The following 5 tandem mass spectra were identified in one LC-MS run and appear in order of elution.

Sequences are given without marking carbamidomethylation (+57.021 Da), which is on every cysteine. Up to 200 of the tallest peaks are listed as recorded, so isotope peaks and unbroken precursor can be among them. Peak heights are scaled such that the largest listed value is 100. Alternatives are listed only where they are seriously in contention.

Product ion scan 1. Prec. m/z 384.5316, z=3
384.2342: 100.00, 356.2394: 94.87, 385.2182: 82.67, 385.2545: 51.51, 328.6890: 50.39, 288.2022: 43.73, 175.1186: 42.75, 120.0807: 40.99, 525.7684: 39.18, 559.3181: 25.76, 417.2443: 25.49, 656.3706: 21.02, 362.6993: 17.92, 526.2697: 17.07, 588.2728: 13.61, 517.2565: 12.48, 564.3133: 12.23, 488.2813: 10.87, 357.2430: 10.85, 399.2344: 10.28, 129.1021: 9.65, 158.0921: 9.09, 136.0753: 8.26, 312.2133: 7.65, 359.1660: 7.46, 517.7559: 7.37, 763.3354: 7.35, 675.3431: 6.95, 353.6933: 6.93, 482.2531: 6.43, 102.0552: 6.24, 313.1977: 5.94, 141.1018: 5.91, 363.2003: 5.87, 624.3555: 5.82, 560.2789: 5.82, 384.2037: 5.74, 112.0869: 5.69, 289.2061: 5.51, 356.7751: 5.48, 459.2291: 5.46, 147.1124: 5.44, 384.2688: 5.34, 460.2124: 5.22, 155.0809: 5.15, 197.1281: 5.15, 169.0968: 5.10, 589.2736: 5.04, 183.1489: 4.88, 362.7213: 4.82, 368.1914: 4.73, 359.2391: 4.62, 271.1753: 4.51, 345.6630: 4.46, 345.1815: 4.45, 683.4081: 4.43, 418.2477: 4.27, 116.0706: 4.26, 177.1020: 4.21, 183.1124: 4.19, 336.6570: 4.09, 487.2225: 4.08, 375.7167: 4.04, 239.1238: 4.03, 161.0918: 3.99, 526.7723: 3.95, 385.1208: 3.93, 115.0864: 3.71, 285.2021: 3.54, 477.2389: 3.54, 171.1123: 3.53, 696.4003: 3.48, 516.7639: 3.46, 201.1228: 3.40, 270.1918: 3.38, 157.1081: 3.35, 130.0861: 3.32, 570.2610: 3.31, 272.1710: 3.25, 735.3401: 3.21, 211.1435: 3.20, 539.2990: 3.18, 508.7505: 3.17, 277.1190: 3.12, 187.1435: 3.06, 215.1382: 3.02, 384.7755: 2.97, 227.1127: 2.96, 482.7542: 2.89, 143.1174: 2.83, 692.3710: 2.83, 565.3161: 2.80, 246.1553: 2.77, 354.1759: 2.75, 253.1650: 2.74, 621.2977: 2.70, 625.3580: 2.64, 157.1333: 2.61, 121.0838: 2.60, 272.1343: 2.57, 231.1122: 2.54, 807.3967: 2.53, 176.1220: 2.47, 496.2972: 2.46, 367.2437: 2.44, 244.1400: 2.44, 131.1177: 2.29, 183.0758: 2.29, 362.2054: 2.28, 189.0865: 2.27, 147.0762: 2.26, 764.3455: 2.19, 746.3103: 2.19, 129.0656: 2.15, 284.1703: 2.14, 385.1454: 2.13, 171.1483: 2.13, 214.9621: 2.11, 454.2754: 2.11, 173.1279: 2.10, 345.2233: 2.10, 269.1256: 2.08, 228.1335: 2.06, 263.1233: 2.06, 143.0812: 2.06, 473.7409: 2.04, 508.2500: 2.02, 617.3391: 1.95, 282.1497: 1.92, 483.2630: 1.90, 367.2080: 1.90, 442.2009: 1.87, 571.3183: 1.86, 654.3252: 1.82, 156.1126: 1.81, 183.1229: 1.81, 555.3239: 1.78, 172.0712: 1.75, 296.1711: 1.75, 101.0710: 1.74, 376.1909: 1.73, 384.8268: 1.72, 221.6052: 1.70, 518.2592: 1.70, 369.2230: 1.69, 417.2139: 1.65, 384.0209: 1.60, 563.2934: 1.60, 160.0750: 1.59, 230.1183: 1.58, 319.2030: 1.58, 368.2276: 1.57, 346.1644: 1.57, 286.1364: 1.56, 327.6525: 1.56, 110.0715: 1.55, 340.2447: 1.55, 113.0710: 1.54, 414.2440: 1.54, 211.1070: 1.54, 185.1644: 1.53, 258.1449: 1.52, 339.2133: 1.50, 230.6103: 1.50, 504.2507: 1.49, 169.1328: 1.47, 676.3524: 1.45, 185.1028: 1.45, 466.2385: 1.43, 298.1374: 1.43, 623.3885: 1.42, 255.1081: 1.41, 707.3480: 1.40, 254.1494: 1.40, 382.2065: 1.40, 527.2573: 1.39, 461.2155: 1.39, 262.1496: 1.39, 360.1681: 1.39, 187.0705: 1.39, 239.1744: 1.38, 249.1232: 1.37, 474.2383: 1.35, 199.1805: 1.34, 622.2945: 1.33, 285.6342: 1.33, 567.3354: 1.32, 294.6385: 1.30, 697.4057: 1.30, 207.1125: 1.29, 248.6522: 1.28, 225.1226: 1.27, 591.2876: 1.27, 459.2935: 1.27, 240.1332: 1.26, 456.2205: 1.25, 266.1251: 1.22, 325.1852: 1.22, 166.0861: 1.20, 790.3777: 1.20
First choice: TSRDQFEIR
Match probability: 0.99
Elemental formula: C48H78N16O17; Backbone bonds with an ion: 8 of 8; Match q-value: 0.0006; Precursor neutral mass: 1150.573 Da; Order taken from the database: none
What each peak is: 101.0710 immonium Q, 102.0552 immonium E, 112.0869 immonium R-17, 120.0807 immonium F, 121.0838 immonium F isotope, 157.1081 y1-18, 158.0921 y1-17, 161.0918 a2, 175.1186 y1, 176.1220 y1 isotope, 189.0865 b2, 221.6052 b4-18^2+, 230.6103 b4^2+, 270.1918 y2-18, 271.1753 y2-17, 285.6342 b5-18^2+, 288.2022 y2, 289.2061 y2 isotope, 294.6385 b5^2+, 359.1660 b6-18^2+, 399.2344 y3-18, 417.2443 y3, 418.2477 y3 isotope, 442.2009 b4-18, 460.2124 b4, 461.2155 b4 isotope, 473.7409 y7-17^2+, 474.2383 y7-17^2+ isotope, 482.2531 y7^2+, 482.7542 y7^2+ isotope, 487.2225 internal SRDQ, 516.7639 y8-18^2+, 517.2565 y8-17^2+, 517.7559 y8-17^2+ isotope, 518.2592 internal QFEI, 525.7684 y8^2+, 526.2697 y8^2+ isotope, 526.7723 y8^2+ 2nd isotope, 560.2789 a5, 564.3133 y4, 565.3161 y4 isotope, 570.2610 b5-18, 588.2728 b5, 589.2736 b5 isotope, 675.3431 y5-17, 676.3524 y5-17 isotope, 692.3710 y5, 707.3480 a6, 735.3401 b6, 790.3777 y6-17, 807.3967 y6

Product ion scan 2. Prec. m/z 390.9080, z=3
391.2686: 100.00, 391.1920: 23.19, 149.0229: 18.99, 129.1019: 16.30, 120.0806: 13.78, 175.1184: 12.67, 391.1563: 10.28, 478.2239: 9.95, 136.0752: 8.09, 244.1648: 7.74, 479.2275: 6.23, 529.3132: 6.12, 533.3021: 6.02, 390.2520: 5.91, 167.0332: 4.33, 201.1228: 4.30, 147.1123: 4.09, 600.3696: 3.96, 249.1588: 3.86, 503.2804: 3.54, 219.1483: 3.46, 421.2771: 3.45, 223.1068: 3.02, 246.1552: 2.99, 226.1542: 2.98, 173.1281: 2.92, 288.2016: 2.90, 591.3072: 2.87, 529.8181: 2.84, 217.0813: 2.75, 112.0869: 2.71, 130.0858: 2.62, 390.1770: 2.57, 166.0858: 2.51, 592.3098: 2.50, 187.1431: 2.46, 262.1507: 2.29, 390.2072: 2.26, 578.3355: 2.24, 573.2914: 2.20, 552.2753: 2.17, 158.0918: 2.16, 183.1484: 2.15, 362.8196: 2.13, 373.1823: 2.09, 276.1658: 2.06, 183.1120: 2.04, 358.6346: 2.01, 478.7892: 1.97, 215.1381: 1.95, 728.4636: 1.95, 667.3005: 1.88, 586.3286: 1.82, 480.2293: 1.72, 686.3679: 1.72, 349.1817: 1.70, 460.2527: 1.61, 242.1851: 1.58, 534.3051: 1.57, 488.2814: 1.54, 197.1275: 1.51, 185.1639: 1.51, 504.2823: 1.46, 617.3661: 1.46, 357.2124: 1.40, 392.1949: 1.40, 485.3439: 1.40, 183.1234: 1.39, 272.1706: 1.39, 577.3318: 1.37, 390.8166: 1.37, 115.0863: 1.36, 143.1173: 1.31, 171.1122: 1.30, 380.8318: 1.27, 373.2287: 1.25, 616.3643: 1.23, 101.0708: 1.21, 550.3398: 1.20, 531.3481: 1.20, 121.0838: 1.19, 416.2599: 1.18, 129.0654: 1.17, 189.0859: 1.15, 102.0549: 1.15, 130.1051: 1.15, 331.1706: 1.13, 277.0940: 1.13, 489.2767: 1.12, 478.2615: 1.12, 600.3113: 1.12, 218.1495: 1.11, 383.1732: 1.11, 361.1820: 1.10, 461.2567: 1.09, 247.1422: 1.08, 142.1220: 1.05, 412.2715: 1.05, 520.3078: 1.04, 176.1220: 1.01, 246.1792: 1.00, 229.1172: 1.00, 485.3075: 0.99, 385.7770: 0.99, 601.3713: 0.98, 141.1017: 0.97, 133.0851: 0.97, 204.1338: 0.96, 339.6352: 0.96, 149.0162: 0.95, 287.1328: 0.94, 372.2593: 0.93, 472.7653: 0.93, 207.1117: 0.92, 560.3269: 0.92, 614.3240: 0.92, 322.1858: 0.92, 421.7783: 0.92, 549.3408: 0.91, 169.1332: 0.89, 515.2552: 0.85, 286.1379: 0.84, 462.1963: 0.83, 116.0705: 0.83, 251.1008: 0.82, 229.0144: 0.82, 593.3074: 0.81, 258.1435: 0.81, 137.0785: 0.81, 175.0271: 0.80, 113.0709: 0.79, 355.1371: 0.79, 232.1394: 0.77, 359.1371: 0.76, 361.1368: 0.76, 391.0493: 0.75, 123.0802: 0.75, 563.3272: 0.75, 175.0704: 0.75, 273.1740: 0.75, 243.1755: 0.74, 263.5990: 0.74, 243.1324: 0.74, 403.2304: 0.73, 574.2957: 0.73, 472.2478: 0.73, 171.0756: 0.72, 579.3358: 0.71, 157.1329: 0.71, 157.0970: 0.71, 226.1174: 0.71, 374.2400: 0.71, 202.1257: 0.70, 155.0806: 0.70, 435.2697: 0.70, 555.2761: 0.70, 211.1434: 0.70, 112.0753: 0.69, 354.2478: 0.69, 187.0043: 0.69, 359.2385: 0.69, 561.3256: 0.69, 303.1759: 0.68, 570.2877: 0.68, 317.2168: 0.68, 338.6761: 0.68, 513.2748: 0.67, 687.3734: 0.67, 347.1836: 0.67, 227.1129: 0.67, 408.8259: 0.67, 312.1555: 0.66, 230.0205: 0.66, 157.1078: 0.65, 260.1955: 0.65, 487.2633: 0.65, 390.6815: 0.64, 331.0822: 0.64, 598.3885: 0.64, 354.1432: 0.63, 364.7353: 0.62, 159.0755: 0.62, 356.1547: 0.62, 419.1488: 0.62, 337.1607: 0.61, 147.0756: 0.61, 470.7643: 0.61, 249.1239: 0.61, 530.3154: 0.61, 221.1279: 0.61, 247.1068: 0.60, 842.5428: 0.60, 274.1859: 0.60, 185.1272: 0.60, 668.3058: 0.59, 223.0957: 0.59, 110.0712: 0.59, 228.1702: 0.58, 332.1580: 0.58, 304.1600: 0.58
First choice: ITDLKDLKPK
Match probability: 0.99
Elemental formula: C53H95N13O16; Backbone bonds with an ion: 9 of 9; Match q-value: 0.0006; Precursor neutral mass: 1169.702 Da; Order taken from the database: none
What each peak is: 129.1019 y1-18, 130.0858 y1-17, 130.1051 y1-18 isotope, 147.1123 y1, 187.1431 a2, 197.1275 b2-18, 215.1381 b2, 226.1542 y2-18, 243.1755 y4^2+, 244.1648 y2, 312.1555 b3-18, 354.2478 y3-18, 364.7353 y6^2+, 372.2593 y3, 412.2715 y7-18^2+, 421.2771 y7^2+, 421.7783 y7^2+ isotope, 478.7892 y8^2+, 485.3439 y4, 520.3078 y9-18^2+, 529.3132 y9^2+, 529.8181 y9^2+ isotope, 530.3154 y9^2+ 2nd isotope, 600.3696 y5, 601.3713 y5 isotope, 686.3679 b6, 687.3734 b6 isotope, 728.4636 y6
Likely also present: RQLDSIVGER/3 at m/z 391.55, with 175.1184 y1, 304.1600 y2, 361.1820 y3, 460.2527 y4, 513.2748 b4, 600.3113 b5

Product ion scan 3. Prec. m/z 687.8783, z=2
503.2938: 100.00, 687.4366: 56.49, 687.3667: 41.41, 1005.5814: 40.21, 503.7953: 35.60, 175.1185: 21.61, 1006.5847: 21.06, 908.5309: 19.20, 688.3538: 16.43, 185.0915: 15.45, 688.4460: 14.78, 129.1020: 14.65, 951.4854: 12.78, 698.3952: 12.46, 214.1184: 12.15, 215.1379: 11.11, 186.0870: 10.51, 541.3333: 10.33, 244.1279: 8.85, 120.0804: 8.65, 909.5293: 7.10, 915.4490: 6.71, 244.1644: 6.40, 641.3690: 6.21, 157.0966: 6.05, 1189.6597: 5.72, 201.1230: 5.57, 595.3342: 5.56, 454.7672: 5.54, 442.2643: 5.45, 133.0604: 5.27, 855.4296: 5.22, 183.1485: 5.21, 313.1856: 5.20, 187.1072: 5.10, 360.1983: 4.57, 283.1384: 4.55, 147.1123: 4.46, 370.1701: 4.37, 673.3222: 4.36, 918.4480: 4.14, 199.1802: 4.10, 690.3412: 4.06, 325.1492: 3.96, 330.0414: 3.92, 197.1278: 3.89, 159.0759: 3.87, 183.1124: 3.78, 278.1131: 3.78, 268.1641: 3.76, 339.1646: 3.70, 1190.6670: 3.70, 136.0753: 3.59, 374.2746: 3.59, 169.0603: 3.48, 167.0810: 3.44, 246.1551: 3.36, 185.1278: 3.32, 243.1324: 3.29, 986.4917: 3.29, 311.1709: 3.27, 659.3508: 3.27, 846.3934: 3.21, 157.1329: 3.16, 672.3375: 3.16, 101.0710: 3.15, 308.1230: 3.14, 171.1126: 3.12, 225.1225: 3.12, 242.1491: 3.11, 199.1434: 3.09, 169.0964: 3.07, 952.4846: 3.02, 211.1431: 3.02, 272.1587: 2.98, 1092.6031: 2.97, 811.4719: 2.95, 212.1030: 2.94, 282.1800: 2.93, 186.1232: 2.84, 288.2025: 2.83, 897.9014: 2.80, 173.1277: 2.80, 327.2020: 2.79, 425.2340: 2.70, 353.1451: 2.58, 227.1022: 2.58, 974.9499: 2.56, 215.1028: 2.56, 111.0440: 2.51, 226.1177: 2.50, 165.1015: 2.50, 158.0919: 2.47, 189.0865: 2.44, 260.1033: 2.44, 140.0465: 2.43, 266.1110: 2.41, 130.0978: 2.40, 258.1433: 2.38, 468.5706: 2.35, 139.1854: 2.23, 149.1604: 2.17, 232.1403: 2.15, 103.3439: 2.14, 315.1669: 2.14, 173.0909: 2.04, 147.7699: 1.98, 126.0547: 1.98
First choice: ANPSPPIGPALGQR
Match probability: 0.99
Elemental formula: C60H99N19O18; Backbone bonds with an ion: 9 of 13; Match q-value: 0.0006; Precursor neutral mass: 1373.742 Da; Order taken from the database: A1-N2, P9-L11, G12-Q13
What each peak is: 101.0710 immonium Q, 157.0966 internal PS-28, 157.1329 internal AL-28, 158.0919 a2, 167.0810 internal PS-18, 169.0603 b2-17, 169.0964 internal PA, 171.1126 internal IG, 175.1185 y1, 183.1485 internal PI-28, 185.0915 internal PS, 185.1278 internal AL, 186.0870 b2, 211.1431 internal PI, 212.1030 internal NP, 226.1177 internal GPA, 242.1491 internal ALG, 266.1110 b3-17, 268.1641 internal PIG, 282.1800 internal PAL, 283.1384 b3, 353.1451 b4-17, 360.1983 y3, 370.1701 b4, 454.7672 y9^2+, 503.2938 y10^2+, 503.7953 y10^2+ isotope, 595.3342 y12^2+, 641.3690 y6, 659.3508 b7-18, 698.3952 y7, 811.4719 y8, 908.5309 y9, 909.5293 y9 isotope, 1005.5814 y10, 1006.5847 y10 isotope, 1092.6031 y11, 1189.6597 y12, 1190.6670 y12 isotope

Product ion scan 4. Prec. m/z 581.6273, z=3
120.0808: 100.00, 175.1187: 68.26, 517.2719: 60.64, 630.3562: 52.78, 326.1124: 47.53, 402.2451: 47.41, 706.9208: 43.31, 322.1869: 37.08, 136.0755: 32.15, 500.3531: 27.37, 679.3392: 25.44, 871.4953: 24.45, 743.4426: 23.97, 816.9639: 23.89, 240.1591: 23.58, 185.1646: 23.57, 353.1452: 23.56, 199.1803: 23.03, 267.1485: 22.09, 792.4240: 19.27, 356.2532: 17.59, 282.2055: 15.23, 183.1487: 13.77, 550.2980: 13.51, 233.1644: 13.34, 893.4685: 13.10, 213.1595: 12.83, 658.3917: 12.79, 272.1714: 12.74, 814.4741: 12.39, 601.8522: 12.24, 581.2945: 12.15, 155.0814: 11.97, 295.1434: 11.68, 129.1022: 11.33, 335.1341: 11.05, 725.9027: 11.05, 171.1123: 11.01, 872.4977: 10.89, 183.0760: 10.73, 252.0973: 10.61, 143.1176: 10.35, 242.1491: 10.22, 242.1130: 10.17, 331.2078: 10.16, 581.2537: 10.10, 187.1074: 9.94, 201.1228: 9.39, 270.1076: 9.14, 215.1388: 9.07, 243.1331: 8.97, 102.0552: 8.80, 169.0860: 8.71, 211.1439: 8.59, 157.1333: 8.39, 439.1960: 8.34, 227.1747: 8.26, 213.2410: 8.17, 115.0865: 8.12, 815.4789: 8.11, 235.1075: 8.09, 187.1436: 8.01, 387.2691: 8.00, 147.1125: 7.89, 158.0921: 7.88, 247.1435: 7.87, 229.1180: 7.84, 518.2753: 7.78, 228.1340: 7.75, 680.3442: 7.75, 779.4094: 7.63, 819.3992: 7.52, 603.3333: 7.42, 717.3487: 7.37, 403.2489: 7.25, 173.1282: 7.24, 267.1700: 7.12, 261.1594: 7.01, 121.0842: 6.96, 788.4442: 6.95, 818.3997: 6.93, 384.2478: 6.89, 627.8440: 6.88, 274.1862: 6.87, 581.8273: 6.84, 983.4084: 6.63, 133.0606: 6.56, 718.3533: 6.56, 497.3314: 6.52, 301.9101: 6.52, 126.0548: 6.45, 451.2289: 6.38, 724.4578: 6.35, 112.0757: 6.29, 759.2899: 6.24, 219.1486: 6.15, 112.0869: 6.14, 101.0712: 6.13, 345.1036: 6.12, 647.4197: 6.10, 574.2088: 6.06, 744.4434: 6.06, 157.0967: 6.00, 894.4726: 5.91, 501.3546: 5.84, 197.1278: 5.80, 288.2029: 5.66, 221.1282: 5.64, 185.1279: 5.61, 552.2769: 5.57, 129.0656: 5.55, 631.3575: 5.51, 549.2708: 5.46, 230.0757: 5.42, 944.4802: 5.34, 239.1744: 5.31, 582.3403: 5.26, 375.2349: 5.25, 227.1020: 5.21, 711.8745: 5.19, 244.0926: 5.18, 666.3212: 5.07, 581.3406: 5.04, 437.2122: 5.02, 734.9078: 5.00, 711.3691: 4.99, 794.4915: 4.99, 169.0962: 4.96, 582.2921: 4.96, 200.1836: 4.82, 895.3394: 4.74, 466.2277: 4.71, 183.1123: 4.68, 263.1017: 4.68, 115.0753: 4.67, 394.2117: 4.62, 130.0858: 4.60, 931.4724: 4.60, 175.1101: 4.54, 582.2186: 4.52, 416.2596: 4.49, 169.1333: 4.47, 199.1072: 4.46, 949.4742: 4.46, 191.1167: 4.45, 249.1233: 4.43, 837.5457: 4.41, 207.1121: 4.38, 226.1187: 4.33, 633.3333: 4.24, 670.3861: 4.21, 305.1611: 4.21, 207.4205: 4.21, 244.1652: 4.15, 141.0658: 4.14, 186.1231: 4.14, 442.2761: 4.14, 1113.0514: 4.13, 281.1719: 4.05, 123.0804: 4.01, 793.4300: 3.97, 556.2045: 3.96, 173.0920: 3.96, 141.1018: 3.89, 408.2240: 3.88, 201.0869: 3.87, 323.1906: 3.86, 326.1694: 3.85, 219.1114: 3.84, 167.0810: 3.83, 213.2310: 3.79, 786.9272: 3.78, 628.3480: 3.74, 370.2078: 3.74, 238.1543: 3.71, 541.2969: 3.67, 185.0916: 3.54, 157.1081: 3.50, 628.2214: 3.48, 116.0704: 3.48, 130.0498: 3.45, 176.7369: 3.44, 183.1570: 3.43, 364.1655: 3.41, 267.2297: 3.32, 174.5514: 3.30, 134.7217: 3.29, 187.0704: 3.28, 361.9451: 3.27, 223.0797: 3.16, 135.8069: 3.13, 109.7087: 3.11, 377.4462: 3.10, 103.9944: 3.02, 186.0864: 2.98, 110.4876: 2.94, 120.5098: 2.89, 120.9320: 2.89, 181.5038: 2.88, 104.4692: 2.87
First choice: DNDQTANLGALIDAGVR
Match probability: 0.99
Elemental formula: C71H119N23O28; Backbone bonds with an ion: 13 of 16; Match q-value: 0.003; Precursor neutral mass: 1741.860 Da; Order taken from the database: D1-N2, Q4-T5, A6-N7
What each peak is: 101.0712 immonium Q, 112.0869 immonium R-17, 157.1081 y1-18, 158.0921 y1-17, 175.1187 y1, 228.1340 internal AGV, 230.0757 b2, 242.1491 internal LGA, 244.0926 internal DAG, 274.1862 y2, 331.2078 y3, 345.1036 b3, 402.2451 y4, 403.2489 y4 isotope, 517.2719 y5, 518.2753 y5 isotope, 541.2969 y11-17^2+, 556.2045 b5-18, 574.2088 b5, 628.2214 b6-17, 630.3562 y6, 631.3575 y6 isotope, 743.4426 y7, 744.4434 y7 isotope, 759.2899 b7, 814.4741 y8, 815.4789 y8 isotope, 871.4953 y9, 872.4977 y9 isotope, 983.4084 b10-17

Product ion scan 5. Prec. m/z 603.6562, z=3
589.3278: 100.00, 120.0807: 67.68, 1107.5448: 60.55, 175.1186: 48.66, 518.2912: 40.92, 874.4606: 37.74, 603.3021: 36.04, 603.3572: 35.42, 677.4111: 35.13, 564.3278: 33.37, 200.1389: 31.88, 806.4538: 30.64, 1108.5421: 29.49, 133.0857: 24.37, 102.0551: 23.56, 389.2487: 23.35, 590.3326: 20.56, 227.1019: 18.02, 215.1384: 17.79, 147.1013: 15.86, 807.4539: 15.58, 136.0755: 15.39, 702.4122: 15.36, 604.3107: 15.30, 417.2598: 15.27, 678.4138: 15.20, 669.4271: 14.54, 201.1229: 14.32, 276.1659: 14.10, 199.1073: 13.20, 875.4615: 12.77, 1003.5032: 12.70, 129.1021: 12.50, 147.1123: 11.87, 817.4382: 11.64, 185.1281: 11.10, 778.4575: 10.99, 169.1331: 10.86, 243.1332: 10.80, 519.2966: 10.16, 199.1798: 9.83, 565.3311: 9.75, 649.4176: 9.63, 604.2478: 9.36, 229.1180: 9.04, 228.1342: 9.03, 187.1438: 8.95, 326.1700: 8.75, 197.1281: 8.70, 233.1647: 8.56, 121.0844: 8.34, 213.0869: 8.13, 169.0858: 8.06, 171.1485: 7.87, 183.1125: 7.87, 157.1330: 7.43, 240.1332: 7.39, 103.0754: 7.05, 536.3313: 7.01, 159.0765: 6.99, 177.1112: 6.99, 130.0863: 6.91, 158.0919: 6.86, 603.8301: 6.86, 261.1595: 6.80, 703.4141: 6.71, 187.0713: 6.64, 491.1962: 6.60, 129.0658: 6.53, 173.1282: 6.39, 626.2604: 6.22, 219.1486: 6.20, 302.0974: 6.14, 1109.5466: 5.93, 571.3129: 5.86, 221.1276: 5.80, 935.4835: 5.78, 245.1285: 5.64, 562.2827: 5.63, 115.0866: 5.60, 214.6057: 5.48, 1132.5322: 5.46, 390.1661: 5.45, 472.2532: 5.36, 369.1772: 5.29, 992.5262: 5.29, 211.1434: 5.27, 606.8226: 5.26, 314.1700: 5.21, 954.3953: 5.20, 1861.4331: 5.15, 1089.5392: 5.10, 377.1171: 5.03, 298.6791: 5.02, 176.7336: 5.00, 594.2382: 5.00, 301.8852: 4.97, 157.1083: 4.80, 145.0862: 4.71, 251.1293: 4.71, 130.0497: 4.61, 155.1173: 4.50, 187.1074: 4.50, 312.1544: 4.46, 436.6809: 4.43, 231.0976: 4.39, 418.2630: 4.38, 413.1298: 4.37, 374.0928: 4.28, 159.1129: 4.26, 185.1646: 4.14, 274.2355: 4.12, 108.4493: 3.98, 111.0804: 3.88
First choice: RFIFLEEGDIAEITR
Match probability: 0.99
Elemental formula: C82H129N21O25; Backbone bonds with an ion: 12 of 14; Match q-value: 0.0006; Precursor neutral mass: 1807.947 Da; Order taken from the database: R1-I3
What each peak is: 102.0551 immonium E, 120.0807 immonium F, 121.0844 immonium F isotope, 157.1083 y1-18, 157.1330 internal IA-28, 158.0919 y1-17, 159.0765 internal EG-28, 175.1186 y1, 185.1281 internal IA, 187.0713 internal EG, 187.1438 internal IT-28, 197.1281 internal IT-18, 201.1229 internal DI-28, 215.1384 internal IT, 229.1180 internal DI, 233.1647 internal FI-28, 243.1332 internal LE, 261.1595 internal FI, 276.1659 y2, 302.0974 internal EGD, 314.1700 internal IAE, 389.2487 y3, 417.2598 b3, 418.2630 b3 isotope, 518.2912 y4, 519.2966 y4 isotope, 536.3313 a4, 564.3278 b4, 565.3311 b4 isotope, 571.3129 y5-18, 589.3278 y5, 590.3326 y5 isotope, 649.4176 a5, 677.4111 b5, 678.4138 b5 isotope, 702.4122 y6, 703.4141 y6 isotope, 778.4575 a6, 806.4538 b6, 807.4539 b6 isotope, 817.4382 y7, 874.4606 y8, 875.4615 y8 isotope, 992.5262 b8, 1003.5032 y9, 1089.5392 b9-18, 1107.5448 b9, 1108.5421 b9 isotope, 1109.5466 b9 2nd isotope

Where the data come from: Enzyme used for proteolysis: trypsin. The spectra were recorded on Q Exactive HF.